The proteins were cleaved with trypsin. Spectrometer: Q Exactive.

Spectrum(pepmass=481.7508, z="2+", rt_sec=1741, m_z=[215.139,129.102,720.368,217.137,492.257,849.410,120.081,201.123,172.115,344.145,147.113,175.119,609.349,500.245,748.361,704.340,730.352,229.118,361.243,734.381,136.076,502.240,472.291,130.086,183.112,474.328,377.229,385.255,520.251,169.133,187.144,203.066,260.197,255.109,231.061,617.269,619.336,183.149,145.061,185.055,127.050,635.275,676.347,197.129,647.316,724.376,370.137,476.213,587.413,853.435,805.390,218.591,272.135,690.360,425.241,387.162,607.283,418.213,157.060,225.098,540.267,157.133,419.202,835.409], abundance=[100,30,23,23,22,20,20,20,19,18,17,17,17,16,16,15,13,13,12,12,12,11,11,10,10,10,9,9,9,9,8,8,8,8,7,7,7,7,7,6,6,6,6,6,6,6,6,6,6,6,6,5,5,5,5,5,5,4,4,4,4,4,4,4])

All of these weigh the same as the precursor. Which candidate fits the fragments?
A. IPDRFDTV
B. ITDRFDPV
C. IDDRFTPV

Choice C, IDDRFTPV.

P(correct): 99%
Interpreted peaks:
- y2, 215.139
- y6, 734.381
- y7, 849.410
- b2, 229.118
- b3, 344.145
- b4, 500.245
- b5, 647.316
- b6, 748.361
- y2-H2O, 197.129
- b6-H2O, 730.352
- a2, 201.123
- a6, 720.368
- int(DDR), 387.162
- int(DRF), 419.202
- int(DRFT), 520.251
- imm. F, 120.081